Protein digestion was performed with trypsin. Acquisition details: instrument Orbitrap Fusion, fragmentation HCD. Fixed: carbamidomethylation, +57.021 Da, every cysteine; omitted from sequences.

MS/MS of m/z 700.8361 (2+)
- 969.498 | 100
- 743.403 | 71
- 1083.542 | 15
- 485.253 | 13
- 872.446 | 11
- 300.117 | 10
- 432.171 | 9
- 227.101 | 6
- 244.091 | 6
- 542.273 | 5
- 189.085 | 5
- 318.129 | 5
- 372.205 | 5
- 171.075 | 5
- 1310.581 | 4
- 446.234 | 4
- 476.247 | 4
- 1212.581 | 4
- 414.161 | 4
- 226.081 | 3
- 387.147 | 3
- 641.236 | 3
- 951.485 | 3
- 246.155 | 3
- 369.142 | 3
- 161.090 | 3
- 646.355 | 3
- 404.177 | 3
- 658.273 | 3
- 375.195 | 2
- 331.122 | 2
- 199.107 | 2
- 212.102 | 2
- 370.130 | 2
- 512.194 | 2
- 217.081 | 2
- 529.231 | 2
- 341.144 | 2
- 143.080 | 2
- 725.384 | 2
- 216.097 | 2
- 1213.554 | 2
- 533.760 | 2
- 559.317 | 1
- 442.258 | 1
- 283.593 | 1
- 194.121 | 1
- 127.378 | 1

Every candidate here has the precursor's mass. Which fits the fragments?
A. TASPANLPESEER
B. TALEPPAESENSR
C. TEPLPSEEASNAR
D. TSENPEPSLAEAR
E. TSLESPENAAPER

D: TSENPEPSLAEAR.

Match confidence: confident
Explained peaks: 161.090 (a2), 171.075 (b2-H2O), 189.085 (b2), 199.107 (int. PE-CO), 212.102 (int. NP), 216.097 (int. EN-CO), 217.081 (int. SE), 226.081 (int. EN-H2O), 227.101 (int. PE), 244.091 (int. EN), 246.155 (y2), 300.117 (b3-H2O), 318.129 (b3), 331.122 (int. SEN), 341.144 (int. ENP), 372.205 (y7++), 375.195 (y3), 404.177 (a4), 414.161 (b4-H2O), 432.171 (b4), 446.234 (y4), 476.247 (y9-H2O++), 485.253 (y9++), 512.194 (b5-NH3), 533.760 (y10-NH3++), 542.273 (y10++), 559.317 (y5), 641.236 (b6-NH3), 646.355 (y6), 658.273 (b6), 725.384 (y7-H2O), 743.403 (y7), 872.446 (y8), 951.485 (y9-H2O), 969.498 (y9), 1083.542 (y10), 1212.581 (y11)